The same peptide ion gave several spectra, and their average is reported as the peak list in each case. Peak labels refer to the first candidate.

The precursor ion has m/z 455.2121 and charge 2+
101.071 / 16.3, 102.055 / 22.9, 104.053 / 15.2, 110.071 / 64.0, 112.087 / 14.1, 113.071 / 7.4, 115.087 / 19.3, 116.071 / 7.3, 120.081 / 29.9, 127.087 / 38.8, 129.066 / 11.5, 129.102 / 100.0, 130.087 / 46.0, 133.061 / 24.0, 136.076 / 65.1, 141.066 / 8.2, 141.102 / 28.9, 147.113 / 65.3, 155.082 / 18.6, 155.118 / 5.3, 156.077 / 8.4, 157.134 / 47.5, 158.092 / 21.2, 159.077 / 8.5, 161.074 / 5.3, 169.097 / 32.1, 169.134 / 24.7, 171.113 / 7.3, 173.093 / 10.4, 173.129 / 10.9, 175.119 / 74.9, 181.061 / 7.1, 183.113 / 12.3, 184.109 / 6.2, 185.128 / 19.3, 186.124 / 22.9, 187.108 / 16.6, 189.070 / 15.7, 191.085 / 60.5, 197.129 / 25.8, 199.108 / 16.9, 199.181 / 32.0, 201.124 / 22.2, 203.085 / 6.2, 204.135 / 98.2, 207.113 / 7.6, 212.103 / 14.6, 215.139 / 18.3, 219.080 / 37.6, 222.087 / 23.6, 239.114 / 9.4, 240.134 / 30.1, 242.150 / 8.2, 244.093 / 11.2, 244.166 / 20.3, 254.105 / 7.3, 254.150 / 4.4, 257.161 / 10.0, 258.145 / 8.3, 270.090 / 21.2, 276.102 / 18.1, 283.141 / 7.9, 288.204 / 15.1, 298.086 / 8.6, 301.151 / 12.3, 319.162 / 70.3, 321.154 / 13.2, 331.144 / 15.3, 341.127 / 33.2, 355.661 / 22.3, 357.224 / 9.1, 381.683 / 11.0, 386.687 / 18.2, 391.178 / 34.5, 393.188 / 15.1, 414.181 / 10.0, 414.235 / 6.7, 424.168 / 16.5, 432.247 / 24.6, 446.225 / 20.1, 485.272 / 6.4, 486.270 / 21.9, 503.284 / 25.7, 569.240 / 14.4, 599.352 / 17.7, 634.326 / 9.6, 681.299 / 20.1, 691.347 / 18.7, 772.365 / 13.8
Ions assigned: 104.05 imm M, 129.10 y1-H2O, 130.09 y1-NH3, 147.11 y1, 155.08 b2-CH4SO, 186.12 y2-H2O, 187.11 y2-NH3, 191.09 a2, 204.14 y2, 212.10 b3-CH4SO, 219.08 b2, 276.10 b3, 301.15 y3-H2O, 319.16 y3, 331.14 internal AGMA, 414.18 b5-CH4SO, 414.24 y4-H2O, 432.25 y4, 485.27 y5-H2O, 503.28 y5, 634.33 y6, 691.35 y7
Leading candidate: M[+15.9949]AGMAIDGK
Confidence in the match: 99%
Modified residues: oxidation on M1
Molecular formula: C36H64N10O13S2
Share of listed intensity explained: 36%
Taxon: Escherichia coli

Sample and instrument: Species: Escherichia coli. The peptide ions were fragmented by HCD.